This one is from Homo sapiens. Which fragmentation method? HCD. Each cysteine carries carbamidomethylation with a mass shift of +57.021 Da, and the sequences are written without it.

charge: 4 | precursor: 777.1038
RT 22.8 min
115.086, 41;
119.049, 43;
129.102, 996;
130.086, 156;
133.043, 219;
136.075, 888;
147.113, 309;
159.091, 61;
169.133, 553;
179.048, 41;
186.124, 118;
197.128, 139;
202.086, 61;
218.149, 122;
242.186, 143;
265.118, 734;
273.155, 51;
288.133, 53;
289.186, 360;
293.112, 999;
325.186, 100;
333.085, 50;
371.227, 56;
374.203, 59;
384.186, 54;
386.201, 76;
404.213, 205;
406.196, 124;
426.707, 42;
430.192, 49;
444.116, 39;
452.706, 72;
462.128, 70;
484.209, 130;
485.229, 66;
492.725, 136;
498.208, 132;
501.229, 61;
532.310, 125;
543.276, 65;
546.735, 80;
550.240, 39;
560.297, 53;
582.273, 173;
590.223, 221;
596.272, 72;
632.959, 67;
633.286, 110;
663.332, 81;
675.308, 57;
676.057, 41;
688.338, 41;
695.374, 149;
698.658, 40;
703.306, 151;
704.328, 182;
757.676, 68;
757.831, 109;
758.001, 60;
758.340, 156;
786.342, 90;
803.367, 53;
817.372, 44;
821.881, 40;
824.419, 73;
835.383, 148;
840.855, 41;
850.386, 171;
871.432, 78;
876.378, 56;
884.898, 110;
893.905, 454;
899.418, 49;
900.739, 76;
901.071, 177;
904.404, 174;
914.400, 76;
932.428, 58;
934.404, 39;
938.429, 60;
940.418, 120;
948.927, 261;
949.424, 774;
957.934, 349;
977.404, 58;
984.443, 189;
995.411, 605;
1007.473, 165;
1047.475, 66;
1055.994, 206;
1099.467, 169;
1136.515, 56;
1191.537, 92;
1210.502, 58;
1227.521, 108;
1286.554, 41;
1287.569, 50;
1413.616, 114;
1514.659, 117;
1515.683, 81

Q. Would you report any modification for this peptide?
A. No, there is none to report.

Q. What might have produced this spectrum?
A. YEIKEGDCPVQSGKTWQDCEYKDAAK (99%)

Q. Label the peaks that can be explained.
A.
- 147.11: y(1)
- 218.15: y(2)
- 289.19: y(3)
- 404.21: y(4)
- 532.31: y(5)
- 695.37: y(6)
- 824.42: y(7)
- 984.44: y(8)
- 492.73: y(8)^2+
- 1099.47: y(9)
- 550.24: y(9)^2+
- 1227.52: y(10)
- 1413.62: y(11)
- 1514.66: y(12)
- 757.83: y(12)^2+
- 821.88: y(13)^2+
- 850.39: y(14)^2+
- 893.91: y(15)^2+
- 957.93: y(16)^2+
- 1007.47: y(17)^2+
- 1055.99: y(18)^2+
- 704.33: y(18)^3+
- 757.68: y(19)^3+
- 1286.55: y(22)^2+
- 900.74: y(23)^3+
- 938.43: y(24)^3+
- 293.11: b(2)
- 406.20: b(3)
- 663.33: b(5)
- 835.38: b(7)
- 995.41: b(8)
- 498.21: b(8)^2+
- 546.74: b(9)^2+
- 1191.54: b(10)
- 596.27: b(10)^2+
- 129.10: y(1)-H2O
- 130.09: y(1)-NH3
- 386.20: y(4)-H2O
- 484.21: y(8)-NH3^2+
- 1210.50: y(10)-NH3
- 884.90: y(15)-H2O^2+
- 948.93: y(16)-H2O^2+
- 949.42: y(16)-NH3^2+
- 1047.48: y(18)-NH3^2+
- 817.37: b(7)-H2O
- 977.40: b(8)-H2O
- 265.12: a(2)
- 169.13: internal PV-CO
- 186.12: internal GK
- 197.13: internal PV
- 242.19: internal IK
- 273.16: internal SGK
- 288.13: internal TW
- 325.19: internal PVQ
- 333.09: internal GDC
- 371.23: internal EIK
- 374.20: internal SGKT
- 430.19: internal KEGD
- 462.13: internal EGDC
- 133.04: immonium C(cam)
- 136.08: immonium Y
- 159.09: immonium W
- 901.07: y(23)^3+ 13C

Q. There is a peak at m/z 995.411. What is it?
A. mz=995.411; ion=b(8); description=the first 8 residues (YEIKEGDC), charge 1+

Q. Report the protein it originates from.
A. Kininogen-1 (KNG1, P01042), residues 76 to 101.

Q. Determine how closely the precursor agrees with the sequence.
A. The m/z calculates to 777.1037, so the error is +0.2 ppm.